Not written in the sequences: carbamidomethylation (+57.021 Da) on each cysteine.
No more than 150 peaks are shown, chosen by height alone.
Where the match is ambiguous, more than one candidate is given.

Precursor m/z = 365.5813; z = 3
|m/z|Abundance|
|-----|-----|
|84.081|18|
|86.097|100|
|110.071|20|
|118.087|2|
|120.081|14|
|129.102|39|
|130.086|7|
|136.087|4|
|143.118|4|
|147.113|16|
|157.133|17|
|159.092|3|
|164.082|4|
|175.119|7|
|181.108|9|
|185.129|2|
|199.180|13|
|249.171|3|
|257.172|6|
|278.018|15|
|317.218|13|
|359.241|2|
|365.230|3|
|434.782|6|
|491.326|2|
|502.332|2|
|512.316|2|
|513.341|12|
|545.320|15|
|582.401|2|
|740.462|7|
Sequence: LLKLNPVGLK
Certainty: 0.99
Mass error: -0.2 ppm
Explained intensity: 65%
Cleavages seen: 6 of 9
Protein: DNA-binding response regulator (colR, Q88PE9)
Taxon: Pseudomonas putida
Observed mass: 1093.722 Da
Fragment ions:
86.097 → imm. L/I
129.102 → y1-H2O
84.081 → imm. K-NH3
147.113 → y1
199.180 → a2
317.218 → y3
513.341 → y5
130.086 → y1-NH3
740.462 → y7
434.782 → y8++
257.172 → y5++
582.401 → b5
491.326 → y9++

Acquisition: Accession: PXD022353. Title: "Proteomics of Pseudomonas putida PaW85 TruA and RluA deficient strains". The sample derives from Pseudomonas putida KT2440. The sample: strain: PaW85 (KT2440 isogenic); material: whole cells; genotype: wild type; medium: M9 glucose + casamino acids; time: mid-log phase. Digestion: trypsin. Run on LTQ Orbitrap XL.